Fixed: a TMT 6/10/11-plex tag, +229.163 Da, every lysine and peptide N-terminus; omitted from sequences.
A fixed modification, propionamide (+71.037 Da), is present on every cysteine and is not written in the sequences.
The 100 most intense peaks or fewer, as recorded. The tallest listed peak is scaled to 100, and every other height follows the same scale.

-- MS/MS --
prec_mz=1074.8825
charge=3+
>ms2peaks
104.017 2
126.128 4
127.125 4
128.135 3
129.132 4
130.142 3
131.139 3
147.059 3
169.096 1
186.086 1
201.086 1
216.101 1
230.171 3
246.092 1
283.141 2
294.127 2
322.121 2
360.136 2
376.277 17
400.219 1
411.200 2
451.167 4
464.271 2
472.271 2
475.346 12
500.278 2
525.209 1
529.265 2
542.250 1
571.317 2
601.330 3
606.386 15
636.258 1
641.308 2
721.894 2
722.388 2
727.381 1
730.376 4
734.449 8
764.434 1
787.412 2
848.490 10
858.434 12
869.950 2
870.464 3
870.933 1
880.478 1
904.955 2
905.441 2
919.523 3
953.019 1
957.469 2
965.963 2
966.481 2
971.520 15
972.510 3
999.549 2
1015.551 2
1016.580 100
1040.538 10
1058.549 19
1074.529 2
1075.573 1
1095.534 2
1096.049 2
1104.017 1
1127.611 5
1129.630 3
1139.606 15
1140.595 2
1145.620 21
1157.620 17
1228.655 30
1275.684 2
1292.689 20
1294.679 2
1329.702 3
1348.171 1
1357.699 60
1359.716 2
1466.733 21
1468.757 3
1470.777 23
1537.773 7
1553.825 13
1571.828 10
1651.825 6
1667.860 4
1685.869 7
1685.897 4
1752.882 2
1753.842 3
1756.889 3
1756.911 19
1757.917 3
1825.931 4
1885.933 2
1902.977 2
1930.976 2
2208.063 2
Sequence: AYHEQLSVAEITNACFEPANQMVK (0.99)
Modified residues: only the fixed ones
Formula: C136[13C]8H226N34[15N]2O43S2
Calculated mass: 3221.6255 Da
Mass error: +0.1 ppm
Bond coverage: 22 of 23
Neutral mass: 3221.626 Da
Fragment matches:
y1	376.277
y2	475.346
y3	606.386
y4	734.449
y5	848.490
y6	919.523
y7	1016.580
y8	1145.620
y9	1292.689
y10	1466.733
y11	1537.773
y12	1651.825
y13	1752.882
b2	464.271
b3	601.330
b4	730.376
b5	858.434
b6	971.520
b7	1058.549
b8	1157.620
b9	1228.655
b10	1357.699
b11	1470.777
b12	1571.828
b13	1685.869
b14	1756.911
b15	1930.976
y7-NH3	999.549
y7-NH3^2+	500.278
y8-H2O	1127.611
b7-H2O	1040.538
b8-H2O	1139.606
b8-NH3	1140.595
b11-NH3^2+	727.381
b12-H2O	1553.825
b13-H2O	1667.860
b14-H2O^2+	869.950
b15-NH3^2+	957.469
b17-NH3^2+	1095.534
a8	1129.630
a10	1329.702
int PA	169.096
int NA	186.086
int AE	201.086
int AC	246.092
int PAN	283.141
int CF-CO	294.127
int CF	322.121
int NAC	360.136
int ITNA	400.219
int PANQ	411.200
int CFE	451.167
int PANQMV	641.308
whole tag	230.171
tag reporter	126.128
tag reporter	127.125
tag reporter	128.135
tag reporter	129.132
tag reporter	130.142
tag reporter	131.139
b14 isotope	1757.917

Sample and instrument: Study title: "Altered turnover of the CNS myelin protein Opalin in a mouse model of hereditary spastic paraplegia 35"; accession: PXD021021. The sample material stems from Mus musculus. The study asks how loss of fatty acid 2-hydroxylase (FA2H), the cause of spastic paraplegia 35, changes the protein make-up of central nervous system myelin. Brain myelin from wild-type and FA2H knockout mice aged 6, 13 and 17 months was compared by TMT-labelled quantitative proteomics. Experimental condition: material: brain myelin; mixed conditions: wild type and FA2H knockout at 6, 13 and 17 months. Digest: trypsin. MS instrument: LTQ Orbitrap Velos. Fragments with a clear isotope pattern were recalculated as singly charged ions.